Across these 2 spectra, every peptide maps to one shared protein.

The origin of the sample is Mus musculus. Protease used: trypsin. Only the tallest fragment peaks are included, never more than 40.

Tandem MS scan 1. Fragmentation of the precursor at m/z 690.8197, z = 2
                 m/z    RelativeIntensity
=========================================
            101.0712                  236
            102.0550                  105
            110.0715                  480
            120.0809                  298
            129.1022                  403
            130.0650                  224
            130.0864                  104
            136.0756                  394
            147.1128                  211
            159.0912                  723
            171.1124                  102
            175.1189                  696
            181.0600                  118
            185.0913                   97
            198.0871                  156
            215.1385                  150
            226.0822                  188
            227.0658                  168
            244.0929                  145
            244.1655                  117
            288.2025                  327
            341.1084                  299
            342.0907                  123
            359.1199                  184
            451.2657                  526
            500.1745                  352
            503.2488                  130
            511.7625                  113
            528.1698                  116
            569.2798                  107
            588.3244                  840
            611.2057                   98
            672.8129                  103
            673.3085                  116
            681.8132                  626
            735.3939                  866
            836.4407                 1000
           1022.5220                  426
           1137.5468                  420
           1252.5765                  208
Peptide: QDDWTFHYLR, confident, 99%
Annotation: 836.4407 y6+, 735.3939 y5+, 588.3244 y4+, 159.0912 W immonium, 175.1189 y1+, 681.8132 prec-H2O++, 451.2657 y3+, 110.0715 H immonium, 1022.5220 y7+, 1137.5468 y8+, 136.0756 Y immonium, 288.2025 y2+, 341.1084 b3-H2O+, 120.0809 F immonium, 101.0712 a1+, 1252.5765 y9+, 226.0822 b2-H2O+, 359.1199 b3+, 227.0658 b2-NH3+, 244.0929 b2+, 503.2488 y7-NH3++, 342.0907 b3-NH3+, 528.1698 b4-NH3+, 511.7625 y7++, 569.2798 y8++

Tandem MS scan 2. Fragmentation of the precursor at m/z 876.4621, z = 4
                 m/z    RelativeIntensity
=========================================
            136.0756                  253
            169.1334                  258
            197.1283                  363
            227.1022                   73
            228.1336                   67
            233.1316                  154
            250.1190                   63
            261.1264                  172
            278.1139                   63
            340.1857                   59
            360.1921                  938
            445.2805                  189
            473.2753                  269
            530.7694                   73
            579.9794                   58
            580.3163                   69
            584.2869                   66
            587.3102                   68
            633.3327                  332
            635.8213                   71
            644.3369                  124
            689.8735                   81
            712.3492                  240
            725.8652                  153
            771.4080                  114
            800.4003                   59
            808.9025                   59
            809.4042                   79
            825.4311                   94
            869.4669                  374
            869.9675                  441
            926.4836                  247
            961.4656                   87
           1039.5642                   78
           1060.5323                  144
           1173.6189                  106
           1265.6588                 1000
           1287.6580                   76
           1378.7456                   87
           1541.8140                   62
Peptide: M(+15.99)LVQDKTEVLNYTTIPVYLPEITIGAHQGSR, confident, 99%
Annotation: 1265.6588 y12+, 360.1921 b3+, 869.9675 y16++ M+1, 869.4669 y16++, 197.1283 b2-CH4SO+, 633.3327 y12++, 473.2753 internal IPVY, 136.0756 Y immonium, 926.4836 y9+, 712.3492 y7+, 261.1264 b2+, 233.1316 a2+, 725.8652 b12++, 1060.5323 b9+, 644.3369 b11++, 771.4080 y14++, 1173.6189 b10+, 825.4311 y8+, 1378.7456 y13+, 961.4656 b8+, 689.8735 y13++, 1039.5642 y10+, 1287.6580 b11+, 227.1022 internal PE, 530.7694 b9++, 635.8213 b11-NH3++, 580.3163 y16+++ M+1, 587.3102 b10++, 228.1336 internal VQ, 584.2869 y5+, 250.1190 internal NY-CO, 278.1139 internal NY, 1541.8140 y14+, 340.1857 internal LPE, 579.9794 y16+++

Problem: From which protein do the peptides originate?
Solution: NADH dehydrogenase [ubiquinone] 1 alpha subcomplex subunit 10, mitochondrial (Ndufa10, Q99LC3).

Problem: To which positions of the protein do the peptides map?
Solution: QDDWTFHYLR (286-295), MLVQDKTEVLNYTTIPVYLPEITIGAHQGSR (296-326).

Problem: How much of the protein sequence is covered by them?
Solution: Of 355 residues, they cover 41 (12%).